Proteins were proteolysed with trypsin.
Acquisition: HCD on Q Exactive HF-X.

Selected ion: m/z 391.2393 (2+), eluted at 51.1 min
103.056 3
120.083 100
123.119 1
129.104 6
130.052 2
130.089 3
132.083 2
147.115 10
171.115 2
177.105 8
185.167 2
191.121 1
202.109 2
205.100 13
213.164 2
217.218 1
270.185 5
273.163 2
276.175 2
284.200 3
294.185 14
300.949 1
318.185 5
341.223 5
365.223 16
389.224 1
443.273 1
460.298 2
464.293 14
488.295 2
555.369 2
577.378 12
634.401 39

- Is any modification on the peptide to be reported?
  Negative.

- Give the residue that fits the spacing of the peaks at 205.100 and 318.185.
  Observed difference: 113.085. Matching residue: leucine or isoleucine (L/I). Residue mass: 113.084.

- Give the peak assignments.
  y1 +K	147.115
y2 +F	294.185
y3 +A	365.223
y4 +V	464.293
y5 +L	577.378
y6 +G	634.401
b2 +FG	205.100
b3 +L	318.185
b5 +VA	488.295
y1-H2O	129.104
y1-NH3	130.089
y2-H2O	276.175
a2	177.105
a5	460.298
internal GL	171.115
internal LV-CO	185.167
internal LV	213.164
internal GLV	270.185
internal LVA	284.200
internal GLVA	341.223
imm. F	120.083

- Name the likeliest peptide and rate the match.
  FGLVAFK, 99%

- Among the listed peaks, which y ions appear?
  y1, y2, y3, y4, y5 and y6.

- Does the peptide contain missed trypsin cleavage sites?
  Zero.

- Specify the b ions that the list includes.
  b2, b3 and b5.